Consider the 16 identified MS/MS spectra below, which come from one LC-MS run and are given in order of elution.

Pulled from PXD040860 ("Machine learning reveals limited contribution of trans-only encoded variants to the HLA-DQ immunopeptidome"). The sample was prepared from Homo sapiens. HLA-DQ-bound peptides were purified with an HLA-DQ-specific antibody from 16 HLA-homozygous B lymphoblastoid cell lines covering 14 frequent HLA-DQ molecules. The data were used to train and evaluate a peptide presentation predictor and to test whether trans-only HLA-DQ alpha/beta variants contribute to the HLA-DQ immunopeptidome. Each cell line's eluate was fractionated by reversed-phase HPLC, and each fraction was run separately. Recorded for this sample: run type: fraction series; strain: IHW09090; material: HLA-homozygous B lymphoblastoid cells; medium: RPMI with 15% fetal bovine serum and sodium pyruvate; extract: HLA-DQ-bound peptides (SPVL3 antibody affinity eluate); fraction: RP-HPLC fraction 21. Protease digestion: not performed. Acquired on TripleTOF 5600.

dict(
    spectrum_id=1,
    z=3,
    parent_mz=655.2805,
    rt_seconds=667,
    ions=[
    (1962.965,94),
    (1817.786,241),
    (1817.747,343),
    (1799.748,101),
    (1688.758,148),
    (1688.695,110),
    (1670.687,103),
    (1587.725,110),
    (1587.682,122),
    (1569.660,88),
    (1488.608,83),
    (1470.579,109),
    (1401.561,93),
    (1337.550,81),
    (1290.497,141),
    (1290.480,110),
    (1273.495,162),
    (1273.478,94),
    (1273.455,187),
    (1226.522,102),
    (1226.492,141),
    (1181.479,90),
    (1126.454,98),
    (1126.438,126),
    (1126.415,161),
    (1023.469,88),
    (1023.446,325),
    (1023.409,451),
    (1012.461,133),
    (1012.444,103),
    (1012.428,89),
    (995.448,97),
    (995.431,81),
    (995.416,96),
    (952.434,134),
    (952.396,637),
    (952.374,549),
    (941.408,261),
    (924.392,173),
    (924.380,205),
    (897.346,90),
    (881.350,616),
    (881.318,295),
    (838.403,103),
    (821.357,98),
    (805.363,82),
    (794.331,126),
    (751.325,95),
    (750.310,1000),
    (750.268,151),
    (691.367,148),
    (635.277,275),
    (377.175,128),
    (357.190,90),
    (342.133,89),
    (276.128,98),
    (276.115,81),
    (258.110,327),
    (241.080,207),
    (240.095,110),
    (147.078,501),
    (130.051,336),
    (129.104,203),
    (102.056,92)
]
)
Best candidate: AERYDDMAACM(+15.99)KSVTEQ [0.99]
Formula: C78H126N22O31S3 | Theoretical neutral mass: 1962.8121 Da
Identified fragments: 147.078: y1, 276.115: y2, 691.367: y6, 838.403: y7, 941.408: y8, 1012.444: y9, 357.190: b3, 635.277: b5, 750.310: b6, 881.350: b7, 952.374: b8, 1023.409: b9, 1126.438: b10, 1273.455: b11, 1401.561: b12, 1488.608: b13, 1587.682: b14, 794.331: b14++, 1688.695: b15, 1817.747: b16, 130.051: y1-NH3, 258.110: y2-H2O, 821.357: y7-NH3, 924.380: y8-NH3, 995.416: y9-NH3, 1470.579: b13-H2O, 1569.660: b14-H2O, 1670.687: b15-H2O, 1799.748: b16-H2O, 924.392: a8, 995.431: a9, 102.056: immonium E

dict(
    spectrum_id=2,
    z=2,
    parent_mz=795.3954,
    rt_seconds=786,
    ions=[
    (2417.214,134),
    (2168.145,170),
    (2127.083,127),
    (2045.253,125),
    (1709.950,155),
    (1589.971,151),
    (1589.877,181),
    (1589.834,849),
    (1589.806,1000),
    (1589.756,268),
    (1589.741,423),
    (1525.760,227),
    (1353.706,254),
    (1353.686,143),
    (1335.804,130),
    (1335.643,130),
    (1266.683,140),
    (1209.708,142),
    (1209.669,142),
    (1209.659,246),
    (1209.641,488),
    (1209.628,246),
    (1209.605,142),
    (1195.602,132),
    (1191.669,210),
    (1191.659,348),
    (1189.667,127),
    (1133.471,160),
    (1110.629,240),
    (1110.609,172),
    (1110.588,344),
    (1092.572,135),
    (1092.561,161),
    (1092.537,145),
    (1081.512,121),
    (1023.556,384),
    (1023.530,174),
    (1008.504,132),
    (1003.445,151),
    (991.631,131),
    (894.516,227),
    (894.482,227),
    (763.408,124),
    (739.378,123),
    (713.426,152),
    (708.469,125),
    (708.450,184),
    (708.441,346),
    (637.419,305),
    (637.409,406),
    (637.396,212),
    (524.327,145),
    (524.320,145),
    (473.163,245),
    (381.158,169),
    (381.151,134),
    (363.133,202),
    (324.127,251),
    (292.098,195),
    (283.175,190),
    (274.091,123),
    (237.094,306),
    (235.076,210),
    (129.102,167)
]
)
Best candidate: APGKGILAADESVGSM(+15.99)A [0.99]
Formula: C66H112N18O25S | Theoretical neutral mass: 1588.7767 Da
Identified fragments: 237.094: y2, 324.127: y3, 381.151: y4, 524.320: b6, 637.409: b7, 708.441: b8, 894.516: b10, 1023.556: b11, 1110.588: b12, 1209.641: b13, 1266.683: b14, 1353.706: b15, 363.133: y4-H2O, 1092.572: b12-H2O, 1191.659: b13-H2O, 763.408: precursor-CH4SO++, 1589.806: precursor, 292.098: GSM(+15.99) internal

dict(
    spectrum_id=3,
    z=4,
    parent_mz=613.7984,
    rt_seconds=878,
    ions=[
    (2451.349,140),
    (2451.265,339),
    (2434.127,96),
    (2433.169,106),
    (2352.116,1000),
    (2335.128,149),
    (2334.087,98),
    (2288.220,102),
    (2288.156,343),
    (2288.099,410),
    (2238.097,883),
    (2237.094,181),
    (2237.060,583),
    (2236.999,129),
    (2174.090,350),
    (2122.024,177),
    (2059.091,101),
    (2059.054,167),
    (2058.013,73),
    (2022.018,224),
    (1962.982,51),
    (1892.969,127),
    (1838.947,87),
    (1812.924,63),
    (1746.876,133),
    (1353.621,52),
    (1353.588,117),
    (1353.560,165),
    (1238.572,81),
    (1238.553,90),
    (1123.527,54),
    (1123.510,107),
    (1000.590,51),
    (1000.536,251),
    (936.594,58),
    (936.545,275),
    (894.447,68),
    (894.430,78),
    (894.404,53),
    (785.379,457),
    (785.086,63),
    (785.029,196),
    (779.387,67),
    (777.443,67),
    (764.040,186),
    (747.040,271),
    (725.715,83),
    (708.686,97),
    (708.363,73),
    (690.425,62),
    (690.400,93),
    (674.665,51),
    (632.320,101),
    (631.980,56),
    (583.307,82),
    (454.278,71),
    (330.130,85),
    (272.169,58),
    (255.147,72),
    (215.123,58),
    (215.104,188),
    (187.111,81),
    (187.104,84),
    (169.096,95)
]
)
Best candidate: VDDTQFVRFDNDAASPRM(+15.99)VPR [0.90]
Formula: C104H162N32O35S | Theoretical neutral mass: 2451.1601 Da
Identified fragments: 272.169: y2, 1000.536: y9, 1746.876: y15, 631.980: y16+++, 2022.018: y17, 674.665: y17+++, 708.363: y18+++, 2238.097: y19, 785.029: y20+++, 215.104: b2, 330.130: b3, 255.147: y2-NH3, 454.278: y4-CH4SO, 936.545: y9-CH4SO, 2059.054: y18-CH4SO, 2174.090: y19-CH4SO, 2335.128: y20-H2O, 187.111: a2, 632.320: y16+++ 13C

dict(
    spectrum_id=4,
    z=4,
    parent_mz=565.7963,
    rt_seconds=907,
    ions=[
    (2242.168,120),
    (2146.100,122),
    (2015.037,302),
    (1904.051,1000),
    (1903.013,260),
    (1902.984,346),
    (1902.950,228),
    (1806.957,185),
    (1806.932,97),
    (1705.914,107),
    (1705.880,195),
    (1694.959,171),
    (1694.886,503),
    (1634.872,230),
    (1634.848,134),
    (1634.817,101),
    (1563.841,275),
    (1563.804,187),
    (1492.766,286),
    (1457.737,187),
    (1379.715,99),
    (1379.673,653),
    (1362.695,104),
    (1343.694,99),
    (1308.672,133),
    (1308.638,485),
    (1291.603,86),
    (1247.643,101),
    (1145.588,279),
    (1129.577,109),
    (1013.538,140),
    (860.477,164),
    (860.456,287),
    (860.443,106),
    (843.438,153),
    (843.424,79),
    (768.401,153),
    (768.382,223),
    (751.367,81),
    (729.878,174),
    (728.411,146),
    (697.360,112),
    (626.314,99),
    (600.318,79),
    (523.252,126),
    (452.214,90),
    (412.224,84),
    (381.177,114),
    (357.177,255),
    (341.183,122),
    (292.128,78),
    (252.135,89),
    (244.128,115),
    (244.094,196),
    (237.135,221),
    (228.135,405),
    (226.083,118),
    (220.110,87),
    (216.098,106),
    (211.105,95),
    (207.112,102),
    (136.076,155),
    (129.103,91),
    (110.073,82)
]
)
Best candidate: INEPTAAAIAYGLDKREGEKN [0.99]
Formula: C97H158N28O34 | Theoretical neutral mass: 2259.1495 Da
Identified fragments: 860.456: y7, 1145.588: y10, 1308.638: y11, 1379.673: y12, 1492.766: y13, 1563.804: y14, 1634.848: y15, 1705.880: y16, 1806.932: y17, 228.135: b2, 357.177: b3, 626.314: b6, 697.360: b7, 768.382: b8, 244.128: y2-NH3, 843.438: y7-NH3, 1291.603: y11-NH3, 2015.037: y19-H2O, 211.105: b2-NH3, 751.367: b8-NH3, 292.128: AYG internal, 341.183: PTAA internal, 136.076: immonium Y

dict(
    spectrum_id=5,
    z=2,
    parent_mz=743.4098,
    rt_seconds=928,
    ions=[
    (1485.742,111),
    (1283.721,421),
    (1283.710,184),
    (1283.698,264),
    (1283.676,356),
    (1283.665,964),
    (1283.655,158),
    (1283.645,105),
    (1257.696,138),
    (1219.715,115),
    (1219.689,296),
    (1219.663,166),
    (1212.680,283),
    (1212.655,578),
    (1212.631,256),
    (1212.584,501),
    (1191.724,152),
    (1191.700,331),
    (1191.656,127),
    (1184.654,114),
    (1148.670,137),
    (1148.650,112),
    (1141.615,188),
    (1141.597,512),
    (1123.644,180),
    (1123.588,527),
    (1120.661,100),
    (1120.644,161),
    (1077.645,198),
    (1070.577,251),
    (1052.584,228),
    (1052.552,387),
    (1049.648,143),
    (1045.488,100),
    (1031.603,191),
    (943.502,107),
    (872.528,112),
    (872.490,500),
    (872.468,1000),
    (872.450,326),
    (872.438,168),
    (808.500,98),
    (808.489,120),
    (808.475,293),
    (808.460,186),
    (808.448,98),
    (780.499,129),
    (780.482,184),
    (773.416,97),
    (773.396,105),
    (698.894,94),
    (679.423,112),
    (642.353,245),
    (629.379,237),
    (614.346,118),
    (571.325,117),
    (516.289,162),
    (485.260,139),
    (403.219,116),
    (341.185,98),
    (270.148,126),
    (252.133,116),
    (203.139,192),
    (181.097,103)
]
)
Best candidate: VM(+15.99)RIINEPTAAAIA [0.99]
Formula: C64H112N18O20S | Theoretical neutral mass: 1484.8021 Da
Identified fragments: 203.139: y2, 614.346: y7, 403.219: b3, 516.289: b4, 629.379: b5, 872.468: b7, 485.260: b8++, 1070.577: b9, 1141.597: b10, 1212.631: b11, 1283.676: b12, 642.353: b12++, 698.894: b13++, 679.423: b6-CH4SO, 1052.552: b9-H2O, 1123.588: b10-H2O

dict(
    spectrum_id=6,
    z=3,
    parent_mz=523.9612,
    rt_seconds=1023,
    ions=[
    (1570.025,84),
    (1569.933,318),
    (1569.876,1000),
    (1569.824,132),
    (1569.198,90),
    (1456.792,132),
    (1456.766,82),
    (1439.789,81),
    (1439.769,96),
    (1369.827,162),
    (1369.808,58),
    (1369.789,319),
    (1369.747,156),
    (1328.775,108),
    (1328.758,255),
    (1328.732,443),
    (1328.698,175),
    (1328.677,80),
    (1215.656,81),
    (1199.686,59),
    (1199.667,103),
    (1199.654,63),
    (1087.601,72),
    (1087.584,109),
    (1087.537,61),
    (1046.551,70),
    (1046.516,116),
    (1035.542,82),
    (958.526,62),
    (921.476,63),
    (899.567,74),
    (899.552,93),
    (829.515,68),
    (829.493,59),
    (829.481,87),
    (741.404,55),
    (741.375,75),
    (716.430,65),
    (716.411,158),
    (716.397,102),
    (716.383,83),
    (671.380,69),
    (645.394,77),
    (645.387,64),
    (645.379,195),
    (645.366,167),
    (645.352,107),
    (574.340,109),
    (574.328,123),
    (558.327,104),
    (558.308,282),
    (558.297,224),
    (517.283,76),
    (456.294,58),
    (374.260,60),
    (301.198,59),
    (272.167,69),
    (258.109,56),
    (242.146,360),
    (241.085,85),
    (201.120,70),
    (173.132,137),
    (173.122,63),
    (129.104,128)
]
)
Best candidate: IQLQEELAAAERAK [0.99]
Formula: C67H116N20O23 | Theoretical neutral mass: 1568.8522 Da
Identified fragments: 574.328: y5, 645.366: y6, 716.411: y7, 829.493: y8, 958.526: y9, 1087.584: y10, 1215.656: y11, 1328.732: y12, 1456.766: y13, 242.146: b2, 741.375: b6, 201.120: y2-NH3, 1439.769: y13-NH3

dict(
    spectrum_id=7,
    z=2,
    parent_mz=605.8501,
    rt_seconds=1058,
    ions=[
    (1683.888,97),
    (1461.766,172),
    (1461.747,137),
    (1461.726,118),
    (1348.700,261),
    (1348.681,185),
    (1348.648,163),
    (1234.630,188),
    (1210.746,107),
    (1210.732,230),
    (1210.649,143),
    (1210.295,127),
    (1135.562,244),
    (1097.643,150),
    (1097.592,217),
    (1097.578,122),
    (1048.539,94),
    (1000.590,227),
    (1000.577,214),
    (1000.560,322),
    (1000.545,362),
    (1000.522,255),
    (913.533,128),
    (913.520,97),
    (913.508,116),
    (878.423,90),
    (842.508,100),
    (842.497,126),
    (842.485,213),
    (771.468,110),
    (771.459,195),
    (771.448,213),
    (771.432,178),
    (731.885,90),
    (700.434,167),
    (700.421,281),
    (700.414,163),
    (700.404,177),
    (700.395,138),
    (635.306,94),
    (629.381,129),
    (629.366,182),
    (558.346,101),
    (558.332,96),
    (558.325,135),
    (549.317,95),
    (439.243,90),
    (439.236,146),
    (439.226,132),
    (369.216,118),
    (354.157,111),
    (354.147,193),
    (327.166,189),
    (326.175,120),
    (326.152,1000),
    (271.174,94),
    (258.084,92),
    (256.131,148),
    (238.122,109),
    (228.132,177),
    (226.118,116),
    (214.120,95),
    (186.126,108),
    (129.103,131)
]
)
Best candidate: IPSAAAAAAAAGRI [0.99]
Formula: C52H91N17O16 | Theoretical neutral mass: 1209.6830 Da
Identified fragments: 558.332: y6, 629.366: y7, 700.414: y8, 771.448: y9, 842.485: y10, 913.520: y11, 1000.560: y12, 1097.592: y13, 549.317: y13++, 369.216: b4, 271.174: y2-NH3

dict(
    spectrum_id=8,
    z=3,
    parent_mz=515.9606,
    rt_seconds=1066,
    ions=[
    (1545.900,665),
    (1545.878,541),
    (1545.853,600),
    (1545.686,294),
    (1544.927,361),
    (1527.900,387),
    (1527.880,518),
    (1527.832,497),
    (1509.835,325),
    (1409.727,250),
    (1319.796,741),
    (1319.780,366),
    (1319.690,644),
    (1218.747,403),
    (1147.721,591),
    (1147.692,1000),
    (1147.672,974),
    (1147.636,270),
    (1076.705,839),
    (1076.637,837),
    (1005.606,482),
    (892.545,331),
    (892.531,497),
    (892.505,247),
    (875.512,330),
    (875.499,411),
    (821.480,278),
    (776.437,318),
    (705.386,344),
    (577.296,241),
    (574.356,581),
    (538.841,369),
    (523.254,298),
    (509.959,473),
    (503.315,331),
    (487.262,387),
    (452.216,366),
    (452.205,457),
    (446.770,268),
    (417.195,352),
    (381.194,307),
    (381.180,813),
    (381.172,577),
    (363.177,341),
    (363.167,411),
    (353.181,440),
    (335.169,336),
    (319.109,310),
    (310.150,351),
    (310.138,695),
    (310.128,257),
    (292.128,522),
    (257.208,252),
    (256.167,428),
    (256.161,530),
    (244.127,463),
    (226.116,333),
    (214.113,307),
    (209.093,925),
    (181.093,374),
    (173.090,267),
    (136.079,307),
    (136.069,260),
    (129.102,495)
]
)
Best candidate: EPTAAAIAYGLDKKV-(-0.98) [0.90]
Formula: C70H116N18O21 | Theoretical neutral mass: 1544.8562 Da
Identified fragments: 821.480: y7, 892.531: y8, 446.770: y8++, 1005.606: y9, 503.315: y9++, 1076.637: y10, 538.841: y10++, 1147.692: y11, 574.356: y11++, 1218.747: y12, 1319.780: y13, 875.499: y8-NH3, 209.093: b2-H2O, 310.138: b3-H2O, 381.180: b4-H2O, 452.216: b5-H2O, 523.254: b6-H2O, 509.959: precursor-H2O+++, 1545.878: precursor, 256.167: AAI internal, 136.079: immonium Y

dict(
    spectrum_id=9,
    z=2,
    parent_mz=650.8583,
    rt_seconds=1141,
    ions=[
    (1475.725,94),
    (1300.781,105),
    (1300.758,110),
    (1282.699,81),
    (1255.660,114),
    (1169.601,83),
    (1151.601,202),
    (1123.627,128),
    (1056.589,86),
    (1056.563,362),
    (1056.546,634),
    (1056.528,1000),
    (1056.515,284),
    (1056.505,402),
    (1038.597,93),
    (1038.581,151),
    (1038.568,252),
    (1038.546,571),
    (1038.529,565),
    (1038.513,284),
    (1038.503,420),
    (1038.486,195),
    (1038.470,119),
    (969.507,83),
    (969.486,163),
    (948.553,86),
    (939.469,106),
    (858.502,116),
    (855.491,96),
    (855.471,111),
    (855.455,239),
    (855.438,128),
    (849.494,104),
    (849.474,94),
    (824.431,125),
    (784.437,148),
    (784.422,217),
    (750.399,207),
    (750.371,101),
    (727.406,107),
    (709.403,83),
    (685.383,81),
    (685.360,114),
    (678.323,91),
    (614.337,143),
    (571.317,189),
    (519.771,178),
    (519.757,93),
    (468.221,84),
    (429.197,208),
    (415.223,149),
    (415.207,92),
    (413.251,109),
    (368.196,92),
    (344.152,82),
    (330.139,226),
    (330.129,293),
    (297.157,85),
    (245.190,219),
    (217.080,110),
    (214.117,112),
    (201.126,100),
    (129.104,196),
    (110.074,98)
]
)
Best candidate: VDDLKGGVAGGSIL [0.99]
Formula: C56H97N15O20 | Theoretical neutral mass: 1299.7034 Da
Identified fragments: 245.190: y2, 858.502: y10, 330.129: b3, 571.317: b5, 685.360: b7, 784.422: b8, 855.455: b9, 969.507: b11, 1056.528: b12, 1169.601: b13, 1038.529: b12-H2O, 519.771: b12-H2O++, 1151.601: b13-H2O, 214.117: GGV internal

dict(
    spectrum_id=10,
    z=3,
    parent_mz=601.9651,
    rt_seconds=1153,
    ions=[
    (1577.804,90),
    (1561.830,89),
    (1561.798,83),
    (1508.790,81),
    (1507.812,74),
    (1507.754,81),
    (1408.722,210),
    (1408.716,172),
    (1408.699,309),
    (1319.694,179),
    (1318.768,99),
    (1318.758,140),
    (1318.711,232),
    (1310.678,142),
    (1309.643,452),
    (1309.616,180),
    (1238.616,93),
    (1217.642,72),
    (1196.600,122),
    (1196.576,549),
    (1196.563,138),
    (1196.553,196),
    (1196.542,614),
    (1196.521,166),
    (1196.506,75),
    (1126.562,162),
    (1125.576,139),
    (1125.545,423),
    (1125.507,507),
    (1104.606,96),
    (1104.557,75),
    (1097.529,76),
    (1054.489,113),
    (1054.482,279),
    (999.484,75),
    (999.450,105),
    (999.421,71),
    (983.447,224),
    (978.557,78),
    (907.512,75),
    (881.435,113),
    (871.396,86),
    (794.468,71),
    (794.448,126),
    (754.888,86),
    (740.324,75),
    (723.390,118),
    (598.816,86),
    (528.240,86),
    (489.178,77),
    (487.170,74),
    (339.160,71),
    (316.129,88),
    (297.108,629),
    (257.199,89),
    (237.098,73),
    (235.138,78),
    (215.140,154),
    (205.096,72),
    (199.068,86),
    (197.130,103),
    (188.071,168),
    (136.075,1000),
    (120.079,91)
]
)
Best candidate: APM(+15.99)YYRGAQAAIVVYD [0.90]
Formula: C82H122N20O24S | Theoretical neutral mass: 1802.8662 Da
Identified fragments: 297.108: y2, 316.129: b3, 1054.482: b9, 1125.507: b10, 1196.553: b11, 1309.643: b12, 1408.699: b13, 1507.754: b14, 136.075: immonium Y

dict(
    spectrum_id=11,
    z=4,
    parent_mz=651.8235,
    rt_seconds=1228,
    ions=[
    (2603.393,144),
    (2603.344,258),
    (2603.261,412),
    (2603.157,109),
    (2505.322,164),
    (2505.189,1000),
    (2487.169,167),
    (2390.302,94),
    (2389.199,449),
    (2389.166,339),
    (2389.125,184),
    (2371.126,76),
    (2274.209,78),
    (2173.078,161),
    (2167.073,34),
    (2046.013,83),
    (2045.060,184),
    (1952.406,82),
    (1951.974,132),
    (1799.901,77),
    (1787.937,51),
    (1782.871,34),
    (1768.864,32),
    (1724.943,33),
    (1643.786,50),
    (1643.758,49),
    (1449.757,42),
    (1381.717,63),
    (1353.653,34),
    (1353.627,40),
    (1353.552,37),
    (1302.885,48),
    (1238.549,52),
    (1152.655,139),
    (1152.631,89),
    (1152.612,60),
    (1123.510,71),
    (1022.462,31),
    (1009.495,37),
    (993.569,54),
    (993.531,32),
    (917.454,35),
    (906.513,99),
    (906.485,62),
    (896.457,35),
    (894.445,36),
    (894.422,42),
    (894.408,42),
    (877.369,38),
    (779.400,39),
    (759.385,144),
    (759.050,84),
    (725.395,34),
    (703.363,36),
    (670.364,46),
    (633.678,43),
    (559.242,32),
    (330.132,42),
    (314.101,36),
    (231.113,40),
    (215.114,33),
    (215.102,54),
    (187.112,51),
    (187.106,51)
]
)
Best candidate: VDDTQFVRFDNDAASPRMVPRAP [0.90]
Formula: C112H174N34O36S | Theoretical neutral mass: 2603.2551 Da
Identified fragments: 187.106: y2, 670.364: y6, 1152.631: y11, 1381.717: y13, 1643.786: y15, 1799.901: y16, 2046.013: y18, 759.050: y20+++, 2505.189: y22, 215.102: b2, 330.132: b3, 559.242: b5, 906.485: y8-NH3, 993.531: y9-NH3, 1782.871: y16-NH3, 2487.169: y22-H2O, 759.385: y20+++ 13C

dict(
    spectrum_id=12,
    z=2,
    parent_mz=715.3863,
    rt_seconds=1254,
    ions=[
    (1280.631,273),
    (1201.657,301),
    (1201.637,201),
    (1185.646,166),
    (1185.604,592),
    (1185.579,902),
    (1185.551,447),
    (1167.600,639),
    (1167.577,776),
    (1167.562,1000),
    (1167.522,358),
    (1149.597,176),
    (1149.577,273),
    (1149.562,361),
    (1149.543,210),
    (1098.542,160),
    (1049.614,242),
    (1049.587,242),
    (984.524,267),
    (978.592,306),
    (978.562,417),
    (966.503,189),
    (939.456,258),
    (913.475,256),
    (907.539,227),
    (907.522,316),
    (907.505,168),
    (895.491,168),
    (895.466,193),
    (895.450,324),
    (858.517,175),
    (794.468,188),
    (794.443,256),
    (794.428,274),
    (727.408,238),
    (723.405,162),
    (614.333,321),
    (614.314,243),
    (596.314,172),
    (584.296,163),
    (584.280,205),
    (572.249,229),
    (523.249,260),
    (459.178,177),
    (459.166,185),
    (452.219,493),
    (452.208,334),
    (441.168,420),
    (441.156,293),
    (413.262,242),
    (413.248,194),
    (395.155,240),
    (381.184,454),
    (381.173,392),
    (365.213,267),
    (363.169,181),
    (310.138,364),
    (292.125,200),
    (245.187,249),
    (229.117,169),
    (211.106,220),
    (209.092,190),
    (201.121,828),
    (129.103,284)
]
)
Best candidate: EVDDLKGGVAGGSIL [0.90]
Formula: C61H104N16O23 | Theoretical neutral mass: 1428.7460 Da
Identified fragments: 245.187: y2, 858.517: y10, 1201.637: y13, 229.117: b2, 459.178: b4, 572.249: b5, 913.475: b9, 1098.542: b12, 1185.579: b13, 211.106: b2-H2O, 441.156: b4-H2O, 895.450: b9-H2O, 966.503: b10-H2O, 1167.562: b13-H2O, 584.280: b13-H2O++, 1280.631: b14-H2O, 201.121: a2

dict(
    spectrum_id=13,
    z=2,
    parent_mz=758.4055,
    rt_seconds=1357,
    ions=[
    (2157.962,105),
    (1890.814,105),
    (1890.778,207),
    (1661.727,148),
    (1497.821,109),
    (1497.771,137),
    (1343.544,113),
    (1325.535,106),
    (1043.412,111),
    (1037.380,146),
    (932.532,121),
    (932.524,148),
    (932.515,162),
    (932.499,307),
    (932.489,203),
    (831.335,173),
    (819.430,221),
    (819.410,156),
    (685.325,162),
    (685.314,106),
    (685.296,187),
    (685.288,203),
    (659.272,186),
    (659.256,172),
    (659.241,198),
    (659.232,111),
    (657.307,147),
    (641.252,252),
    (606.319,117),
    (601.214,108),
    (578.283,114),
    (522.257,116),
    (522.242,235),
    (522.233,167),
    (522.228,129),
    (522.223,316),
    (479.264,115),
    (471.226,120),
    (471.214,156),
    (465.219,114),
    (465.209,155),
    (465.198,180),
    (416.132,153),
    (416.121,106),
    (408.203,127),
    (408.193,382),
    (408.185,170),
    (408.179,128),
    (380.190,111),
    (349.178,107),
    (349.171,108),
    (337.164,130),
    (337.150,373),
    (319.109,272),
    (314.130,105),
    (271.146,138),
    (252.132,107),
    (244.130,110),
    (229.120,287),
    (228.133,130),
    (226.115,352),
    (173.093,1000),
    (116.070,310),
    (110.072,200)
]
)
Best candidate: IDANGILNVSAVDKS [0.90]
Formula: C64H110N18O24 | Theoretical neutral mass: 1514.7940 Da
Identified fragments: 349.171: y3, 606.319: y6, 819.430: y8, 932.499: y9, 229.120: b2, 471.214: b5

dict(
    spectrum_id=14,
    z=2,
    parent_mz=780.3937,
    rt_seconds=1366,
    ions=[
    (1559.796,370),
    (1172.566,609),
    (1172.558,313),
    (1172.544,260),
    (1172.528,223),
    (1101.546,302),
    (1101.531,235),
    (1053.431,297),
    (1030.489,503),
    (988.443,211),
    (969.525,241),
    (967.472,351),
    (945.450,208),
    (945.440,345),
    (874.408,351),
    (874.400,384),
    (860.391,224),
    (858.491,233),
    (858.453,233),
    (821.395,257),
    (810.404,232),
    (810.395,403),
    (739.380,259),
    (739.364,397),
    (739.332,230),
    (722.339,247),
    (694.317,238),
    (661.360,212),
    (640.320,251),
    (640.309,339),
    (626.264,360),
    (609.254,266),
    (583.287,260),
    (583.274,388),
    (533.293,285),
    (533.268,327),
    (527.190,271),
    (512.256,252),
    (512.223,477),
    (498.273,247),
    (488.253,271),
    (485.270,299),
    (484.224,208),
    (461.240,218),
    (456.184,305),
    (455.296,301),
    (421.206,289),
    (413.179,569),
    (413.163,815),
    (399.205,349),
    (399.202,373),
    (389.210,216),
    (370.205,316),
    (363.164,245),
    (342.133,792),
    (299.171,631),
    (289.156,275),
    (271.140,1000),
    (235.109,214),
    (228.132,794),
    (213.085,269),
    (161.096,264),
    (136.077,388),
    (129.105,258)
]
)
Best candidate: INPDEAVAYGAAVQAA [0.90]
Formula: C68H106N18O24 | Theoretical neutral mass: 1558.7627 Da
Identified fragments: 289.156: y3, 228.132: b2, 739.364: b7, 810.395: b8, 1030.489: b10, 1101.531: b11, 1172.558: b12, 271.140: y3-H2O, 722.339: b7-NH3, 136.077: immonium Y

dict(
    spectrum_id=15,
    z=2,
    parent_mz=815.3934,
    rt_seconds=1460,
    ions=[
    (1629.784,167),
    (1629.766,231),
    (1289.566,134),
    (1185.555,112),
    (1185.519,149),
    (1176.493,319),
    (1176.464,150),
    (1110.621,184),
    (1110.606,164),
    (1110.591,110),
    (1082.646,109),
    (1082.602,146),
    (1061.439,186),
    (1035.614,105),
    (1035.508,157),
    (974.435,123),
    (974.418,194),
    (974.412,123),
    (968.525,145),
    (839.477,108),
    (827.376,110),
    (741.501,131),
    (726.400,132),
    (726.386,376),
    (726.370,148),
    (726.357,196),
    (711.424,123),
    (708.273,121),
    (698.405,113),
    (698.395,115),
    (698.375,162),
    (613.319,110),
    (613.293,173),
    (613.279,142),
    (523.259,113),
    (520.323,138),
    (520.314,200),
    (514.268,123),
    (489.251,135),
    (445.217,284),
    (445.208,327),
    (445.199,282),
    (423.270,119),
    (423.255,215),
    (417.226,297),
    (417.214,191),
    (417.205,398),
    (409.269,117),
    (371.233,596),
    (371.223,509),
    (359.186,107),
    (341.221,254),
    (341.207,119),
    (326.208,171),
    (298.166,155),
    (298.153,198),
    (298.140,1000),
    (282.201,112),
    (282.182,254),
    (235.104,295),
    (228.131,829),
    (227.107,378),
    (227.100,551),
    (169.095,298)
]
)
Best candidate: INLIDSPGHVDFSSE [0.90]
Formula: C71H108N18O26 | Theoretical neutral mass: 1628.7682 Da
Identified fragments: 974.418: y9, 1061.439: y10, 1176.493: y11, 1289.566: y12, 228.131: b2, 341.221: b3, 1629.766: precursor

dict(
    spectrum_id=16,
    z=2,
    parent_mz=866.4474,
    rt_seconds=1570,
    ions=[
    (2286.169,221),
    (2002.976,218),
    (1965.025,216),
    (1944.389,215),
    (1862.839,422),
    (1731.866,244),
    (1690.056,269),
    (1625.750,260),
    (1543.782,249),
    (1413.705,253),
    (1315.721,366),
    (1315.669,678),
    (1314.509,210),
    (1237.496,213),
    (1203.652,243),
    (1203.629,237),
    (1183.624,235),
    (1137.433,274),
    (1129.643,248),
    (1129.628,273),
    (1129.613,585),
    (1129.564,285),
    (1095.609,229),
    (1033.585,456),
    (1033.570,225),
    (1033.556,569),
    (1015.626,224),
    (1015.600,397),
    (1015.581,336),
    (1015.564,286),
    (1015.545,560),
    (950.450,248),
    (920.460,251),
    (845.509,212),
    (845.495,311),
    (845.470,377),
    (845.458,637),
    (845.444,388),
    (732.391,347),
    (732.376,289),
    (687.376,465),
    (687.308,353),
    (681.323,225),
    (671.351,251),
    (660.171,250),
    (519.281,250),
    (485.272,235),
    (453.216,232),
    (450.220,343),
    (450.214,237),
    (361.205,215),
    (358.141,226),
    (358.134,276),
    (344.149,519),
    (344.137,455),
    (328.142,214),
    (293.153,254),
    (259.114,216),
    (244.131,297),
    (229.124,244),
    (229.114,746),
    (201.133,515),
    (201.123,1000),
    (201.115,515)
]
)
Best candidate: DIDANGILNVSAVDKST [0.90]
Formula: C72H122N20O29 | Theoretical neutral mass: 1730.8687 Da
Identified fragments: 450.220: y4, 920.460: y9, 1033.556: y10, 1203.652: y12, 229.114: b2, 344.149: b3, 1015.545: y10-H2O, 1129.613: y11-NH3, 681.323: b7-H2O, 201.123: a2, 1731.866: precursor, 358.134: DANG internal